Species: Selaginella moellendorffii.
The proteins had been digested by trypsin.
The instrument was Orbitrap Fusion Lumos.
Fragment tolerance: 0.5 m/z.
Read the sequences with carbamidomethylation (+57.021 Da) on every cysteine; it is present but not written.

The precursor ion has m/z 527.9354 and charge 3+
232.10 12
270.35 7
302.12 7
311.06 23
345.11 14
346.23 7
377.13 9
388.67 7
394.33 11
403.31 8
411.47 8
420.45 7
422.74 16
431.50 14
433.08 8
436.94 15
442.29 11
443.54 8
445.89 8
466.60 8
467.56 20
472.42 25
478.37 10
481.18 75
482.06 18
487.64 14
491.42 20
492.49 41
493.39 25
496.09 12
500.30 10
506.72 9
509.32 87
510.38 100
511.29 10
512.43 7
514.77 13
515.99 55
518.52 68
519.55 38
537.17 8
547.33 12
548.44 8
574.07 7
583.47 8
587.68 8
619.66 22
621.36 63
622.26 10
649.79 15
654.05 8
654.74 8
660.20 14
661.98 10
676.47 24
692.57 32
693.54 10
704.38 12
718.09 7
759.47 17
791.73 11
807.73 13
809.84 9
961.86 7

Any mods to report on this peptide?
No.

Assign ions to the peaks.
232.10 y2, 492.49 y4, 621.36 y5, 692.57 y6, 403.31 y7^2+, 467.56 y8^2+, 445.89 b7^2+, 481.18 b8^2+, 619.66 b10^2+, 704.38 b12^2+, 654.05 y11-18^2+, 718.09 y12-18^2+, 759.47 b6-18, 436.94 b7-18^2+, 472.42 b8-18^2+, 345.11 y3 or a3, 622.26 y5 13C, 693.54 y6 13C

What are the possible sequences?
EKDFEQIAEFLGR, very high, 99%